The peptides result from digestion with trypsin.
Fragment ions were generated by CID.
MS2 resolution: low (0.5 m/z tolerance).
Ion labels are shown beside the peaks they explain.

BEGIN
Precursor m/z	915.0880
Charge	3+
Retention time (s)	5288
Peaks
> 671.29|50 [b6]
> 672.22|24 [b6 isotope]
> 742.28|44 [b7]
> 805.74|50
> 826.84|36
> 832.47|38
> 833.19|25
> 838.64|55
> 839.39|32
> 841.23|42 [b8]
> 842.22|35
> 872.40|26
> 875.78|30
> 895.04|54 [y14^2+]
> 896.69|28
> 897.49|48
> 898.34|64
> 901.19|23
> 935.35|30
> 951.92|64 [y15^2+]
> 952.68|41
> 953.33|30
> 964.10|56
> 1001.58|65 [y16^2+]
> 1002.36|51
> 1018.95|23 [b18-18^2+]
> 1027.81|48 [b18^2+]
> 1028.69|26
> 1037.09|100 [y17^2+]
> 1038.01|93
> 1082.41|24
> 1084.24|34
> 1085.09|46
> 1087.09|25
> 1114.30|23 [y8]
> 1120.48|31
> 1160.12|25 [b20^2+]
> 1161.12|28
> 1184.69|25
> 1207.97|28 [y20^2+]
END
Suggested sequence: DDVELVAVNDPFITTDYM[Oxidation]TYMFK
Reliability: 0.85
Competing matches: n/a
PTMs: oxidation on M18; Intensity explained: 36%; Residues whose order the peaks leave open: D1-V3, E4-V6, D10-T15, D16-M18, T19-Y20, M21-K23